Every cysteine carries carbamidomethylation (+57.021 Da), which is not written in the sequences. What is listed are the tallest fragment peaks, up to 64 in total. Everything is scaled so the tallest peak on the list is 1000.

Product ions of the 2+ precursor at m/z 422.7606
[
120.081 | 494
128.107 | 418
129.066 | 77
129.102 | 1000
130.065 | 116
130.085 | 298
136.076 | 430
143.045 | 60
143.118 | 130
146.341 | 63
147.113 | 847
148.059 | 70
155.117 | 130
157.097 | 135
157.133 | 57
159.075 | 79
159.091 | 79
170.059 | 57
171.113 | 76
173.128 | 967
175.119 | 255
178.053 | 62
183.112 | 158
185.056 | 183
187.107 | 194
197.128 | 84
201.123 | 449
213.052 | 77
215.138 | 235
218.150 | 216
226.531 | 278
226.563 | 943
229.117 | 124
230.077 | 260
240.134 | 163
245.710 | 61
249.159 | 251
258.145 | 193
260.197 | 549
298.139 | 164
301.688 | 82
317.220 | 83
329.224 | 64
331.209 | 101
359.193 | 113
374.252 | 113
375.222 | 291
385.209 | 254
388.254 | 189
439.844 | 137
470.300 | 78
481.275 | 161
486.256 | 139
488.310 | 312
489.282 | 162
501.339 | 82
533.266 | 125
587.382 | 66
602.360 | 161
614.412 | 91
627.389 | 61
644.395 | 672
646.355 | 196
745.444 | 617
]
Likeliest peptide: VTGVIDLK (99%)
Modified residues: none | Elemental formula: C38H69N9O12 | Calculated mass: 843.5066 Da | Mass error: +0.1 ppm | Explained intensity: 47% | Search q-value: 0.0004 | Precursor neutral mass: 843.507 Da | Order not shown by the fragments: none
Peak labels: 129.10 y1-18, 130.09 y1-17, 147.11 y1, 173.13 a2, 183.11 b2-18, 201.12 b2, 240.13 b3-18, 258.15 b3, 260.20 y2, 375.22 y3, 385.21 GVID internal, 470.30 b5, 488.31 y4, 587.38 y5, 644.40 y6, 745.44 y7

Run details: The sample is from Fervidobacterium changbaicum. Bead-beating protein extraction, short SDS-PAGE migration, single band excision, cysteine alkylation, trypsin digestion; Exploris 480 data-dependent acquisition, label-free spectral counting. Recorded for this sample: strain: CBS-1; genome: CP026721. Proteolysis was carried out with trypsin. For these measurements the instrument was Orbitrap Exploris 480.